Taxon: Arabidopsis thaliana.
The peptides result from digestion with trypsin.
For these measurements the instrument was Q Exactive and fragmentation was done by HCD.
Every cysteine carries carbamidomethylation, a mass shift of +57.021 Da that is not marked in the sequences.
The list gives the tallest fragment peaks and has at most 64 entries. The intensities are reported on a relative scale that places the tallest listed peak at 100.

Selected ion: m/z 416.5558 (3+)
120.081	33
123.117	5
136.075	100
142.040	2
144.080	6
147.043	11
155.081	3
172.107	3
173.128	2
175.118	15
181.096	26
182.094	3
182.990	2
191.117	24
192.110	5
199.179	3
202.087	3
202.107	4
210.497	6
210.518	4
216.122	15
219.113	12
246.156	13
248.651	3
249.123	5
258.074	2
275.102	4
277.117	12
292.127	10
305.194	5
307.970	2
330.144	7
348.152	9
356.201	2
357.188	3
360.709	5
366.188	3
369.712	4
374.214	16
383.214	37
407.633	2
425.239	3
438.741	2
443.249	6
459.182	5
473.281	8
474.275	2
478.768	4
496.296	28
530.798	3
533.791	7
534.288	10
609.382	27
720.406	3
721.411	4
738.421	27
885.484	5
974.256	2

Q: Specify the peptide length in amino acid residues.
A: Number of residues: 10.

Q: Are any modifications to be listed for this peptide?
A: No, none.

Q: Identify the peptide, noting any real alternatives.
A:
* YQAFELIHAR 99%

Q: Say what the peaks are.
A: 120.081 [imm(F)], 136.075 [imm(Y)], 175.118 [y1], 191.117 [AF-CO internal], 192.110 [y3^2], 219.113 [AF internal], 246.156 [y2], 248.651 [y4^2], 249.123 [FE-CO internal], 275.102 [b2-NH3], 277.117 [FE internal], 292.127 [b2], 305.194 [y5^2], 330.144 [AFE-H2O internal], 348.152 [AFE internal], 360.709 [y6-H2O^2], 366.188 [y3-NH3], 369.712 [y6^2], 383.214 [y3], 443.249 [y7^2], 478.768 [y8^2], 496.296 [y4], 533.791 [y9-H2O^2], 534.288 [y9-NH3^2], 609.382 [y5], 720.406 [y6-H2O], 738.421 [y6], 885.484 [y7]

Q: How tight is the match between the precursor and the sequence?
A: The error is -0.2 ppm relative to the theoretical m/z of 416.5559.

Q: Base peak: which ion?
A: At m/z 136.075 the ion is imm(Y), which denotes the immonium ion of tyrosine.

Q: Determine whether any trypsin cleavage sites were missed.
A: Missed sites: 0.